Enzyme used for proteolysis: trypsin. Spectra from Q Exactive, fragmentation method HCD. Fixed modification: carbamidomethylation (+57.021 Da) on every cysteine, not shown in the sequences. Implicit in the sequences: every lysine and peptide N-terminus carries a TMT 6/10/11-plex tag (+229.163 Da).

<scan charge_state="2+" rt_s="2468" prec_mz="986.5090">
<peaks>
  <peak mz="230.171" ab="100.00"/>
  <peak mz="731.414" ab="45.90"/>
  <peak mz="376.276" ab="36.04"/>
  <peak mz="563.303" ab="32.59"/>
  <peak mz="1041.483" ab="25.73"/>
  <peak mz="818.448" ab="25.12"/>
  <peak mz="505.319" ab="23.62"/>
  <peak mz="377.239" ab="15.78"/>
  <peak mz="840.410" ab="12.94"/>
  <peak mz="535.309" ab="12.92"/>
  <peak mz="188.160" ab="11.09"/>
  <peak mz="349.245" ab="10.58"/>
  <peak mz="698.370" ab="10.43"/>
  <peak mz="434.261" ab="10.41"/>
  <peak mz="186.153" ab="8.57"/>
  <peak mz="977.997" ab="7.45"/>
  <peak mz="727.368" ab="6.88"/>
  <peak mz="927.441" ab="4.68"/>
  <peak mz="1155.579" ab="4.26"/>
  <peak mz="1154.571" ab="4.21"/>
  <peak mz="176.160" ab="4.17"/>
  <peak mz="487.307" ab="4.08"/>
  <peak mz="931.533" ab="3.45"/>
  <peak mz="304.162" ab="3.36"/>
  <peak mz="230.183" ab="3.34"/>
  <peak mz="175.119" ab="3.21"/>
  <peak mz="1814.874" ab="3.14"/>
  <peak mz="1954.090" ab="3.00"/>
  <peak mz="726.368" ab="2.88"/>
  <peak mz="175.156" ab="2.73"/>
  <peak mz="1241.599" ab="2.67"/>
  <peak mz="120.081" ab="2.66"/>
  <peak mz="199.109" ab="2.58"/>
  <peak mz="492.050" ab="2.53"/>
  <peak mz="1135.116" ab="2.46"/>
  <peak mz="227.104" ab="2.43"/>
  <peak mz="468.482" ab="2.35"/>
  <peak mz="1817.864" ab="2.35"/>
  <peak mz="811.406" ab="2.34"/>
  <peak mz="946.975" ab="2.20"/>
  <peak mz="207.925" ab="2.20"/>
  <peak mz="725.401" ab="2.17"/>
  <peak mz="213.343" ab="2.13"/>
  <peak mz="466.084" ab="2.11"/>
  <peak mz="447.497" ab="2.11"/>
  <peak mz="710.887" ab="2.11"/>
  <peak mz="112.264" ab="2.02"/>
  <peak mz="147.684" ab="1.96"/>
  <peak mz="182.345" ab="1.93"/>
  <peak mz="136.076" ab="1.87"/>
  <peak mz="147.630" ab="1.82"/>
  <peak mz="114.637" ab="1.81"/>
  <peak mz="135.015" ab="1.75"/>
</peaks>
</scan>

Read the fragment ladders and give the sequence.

The precursor is at m/z 986.5090, its charge is 2+, and its neutral mass is 1971.003 Da.

From the C-terminus, the y series, with water plus one proton (19.018) as its origin:
y1 376.276: +357.258 = K(+229.16)
y2 505.319: +129.043 = E
y4 731.414: +226.095 = perhaps E + P (order unknown)
y5 818.448: +87.034 = S
y6 931.533: +113.085 = L/I
From the final y ion to the full peptide (MH+): 1040.48 = a gap, not read here

Series: b; read from: N-terminus; start: a proton (1.007):
b1 377.239: +376.232 = F with the terminal +229.16
b2 434.261: +57.022 = G
b3 563.303: +129.042 = E
b4 726.368: +163.065 = Y
b5 840.410: +114.042 = N
b6 927.441: +87.031 = S
b7 1041.483: +114.042 = N
b8 1154.571: +113.088 = L/I
b9 1241.599: +87.028 = S

Result: FGEYNSNLS[226.095 Da]EK, incomplete where a mass is shown. I and L are not distinguished.

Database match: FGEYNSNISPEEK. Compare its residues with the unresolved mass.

Gap 226.095 -> PE (226.095)
Total: 1970.999 Da calculated, 1971.003 Da from the precursor.

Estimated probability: 99%
Peak annotations:
ion	m/z
F immonium	120.081
Y immonium	136.076
internal PE-CO	199.109
internal PE	227.104
whole tag	230.171
a1	349.245
y1	376.276
b1	377.239
b2	434.261
y2-H2O	487.307
y2	505.319
a3	535.309
b3	563.303
a4	698.370
b4	726.368
y4	731.414
y5	818.448
b5	840.410
b6	927.441
y6	931.533
prec-NH3++	977.997
b7	1041.483
b8	1154.571
b8 isotope	1155.579
b9	1241.599